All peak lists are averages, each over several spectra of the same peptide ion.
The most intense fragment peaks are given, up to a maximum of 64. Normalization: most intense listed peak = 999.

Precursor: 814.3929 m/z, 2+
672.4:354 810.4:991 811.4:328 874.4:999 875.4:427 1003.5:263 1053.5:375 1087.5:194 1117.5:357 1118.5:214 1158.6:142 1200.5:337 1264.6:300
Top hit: SYIFNEPIM(ox)VDAGR - 0.90
Theoretical neutral mass: 1626.7712 Da | Explained intensity: 48% | Bond coverage: 4 of 13 | Residues whose order the peaks leave open: S1-I3, P7-R14
Assigned peaks: 874.4 = y8 | 875.4 = y8 13C | 1003.5 = y9 | 1117.5 = y10 | 1118.5 = y10 13C | 1264.6 = y11

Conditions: Derived from Zea mays. Fragmentation | HCD. Fragments were measured at unit resolution, so match them within 0.5 m/z.